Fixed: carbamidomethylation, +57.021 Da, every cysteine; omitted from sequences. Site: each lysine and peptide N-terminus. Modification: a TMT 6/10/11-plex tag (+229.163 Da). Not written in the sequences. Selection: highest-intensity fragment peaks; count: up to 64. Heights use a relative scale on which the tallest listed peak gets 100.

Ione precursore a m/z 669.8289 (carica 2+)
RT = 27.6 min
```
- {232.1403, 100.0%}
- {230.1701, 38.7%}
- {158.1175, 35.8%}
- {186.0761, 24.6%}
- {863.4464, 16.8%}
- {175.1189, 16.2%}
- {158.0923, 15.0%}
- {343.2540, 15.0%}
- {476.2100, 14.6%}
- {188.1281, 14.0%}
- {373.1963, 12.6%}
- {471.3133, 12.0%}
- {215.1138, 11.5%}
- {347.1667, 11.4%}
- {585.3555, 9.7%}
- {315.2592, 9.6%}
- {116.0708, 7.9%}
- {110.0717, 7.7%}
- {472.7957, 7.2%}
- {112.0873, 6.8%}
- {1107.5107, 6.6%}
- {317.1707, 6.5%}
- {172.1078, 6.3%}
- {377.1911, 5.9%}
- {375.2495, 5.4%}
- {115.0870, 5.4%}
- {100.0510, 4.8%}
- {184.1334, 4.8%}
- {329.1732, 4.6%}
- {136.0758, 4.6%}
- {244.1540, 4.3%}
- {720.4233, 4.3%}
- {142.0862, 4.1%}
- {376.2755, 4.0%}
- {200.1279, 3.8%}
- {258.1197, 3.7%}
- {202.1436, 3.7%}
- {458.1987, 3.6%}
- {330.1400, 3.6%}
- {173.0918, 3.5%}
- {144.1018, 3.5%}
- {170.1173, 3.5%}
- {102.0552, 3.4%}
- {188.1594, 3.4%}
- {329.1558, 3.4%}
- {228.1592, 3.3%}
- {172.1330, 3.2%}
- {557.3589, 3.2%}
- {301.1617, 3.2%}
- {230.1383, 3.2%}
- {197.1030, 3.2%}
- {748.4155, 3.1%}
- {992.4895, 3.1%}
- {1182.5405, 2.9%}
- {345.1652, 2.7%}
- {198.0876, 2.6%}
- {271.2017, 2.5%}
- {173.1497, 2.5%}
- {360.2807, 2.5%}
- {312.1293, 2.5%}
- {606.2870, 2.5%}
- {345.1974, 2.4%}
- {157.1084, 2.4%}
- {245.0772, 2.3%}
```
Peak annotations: 102.0552: imm E, 112.0873: imm R-NH3, 136.0758: imm Y, 157.1084: y1-H2O, 158.0923: y1-NH3, 175.1189: y1, 215.1138: y2-NH3, 230.1701: intact tag, 232.1403: y2, 245.0772: internal-DE, 315.2592: a1, 329.1558: y3-H2O, 330.1400: y3-NH3, 343.2540: b1, 347.1667: y3, 458.1987: y4-H2O, 471.3133: b2, 476.2100: y4, 557.3589: a3, 585.3555: b3, 720.4233: a4, 748.4155: b4, 863.4464: b5, 992.4895: b6, 1107.5107: b7
Proposed peptide: LQNYDEN[+0.9840]GR
ID confidence: firm, 99%
Not ruled out: none found
Intensity explained: 58%
Bond coverage: 8 of 8
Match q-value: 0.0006
Source protein: Stonin-2 (Ston2, Q8BZ60)
Protein positions: 484-492
Organism: Mus musculus
Residues whose order the peaks leave open: none

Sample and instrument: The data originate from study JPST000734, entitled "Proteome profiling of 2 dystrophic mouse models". Organism(s): Mus musculus. The sample: strain: C57BL/6 background; material: tibialis anterior muscle; health: mixed: healthy and Duchenne muscular dystrophy models; time: 16 weeks of age; multiplexed genotypes: wild type, mdx, mdx52 (3 mice each); fraction: IEF fraction 07. The digest was prepared with trypsin. Instrument used: Q Exactive. Fragmentation used: HCD.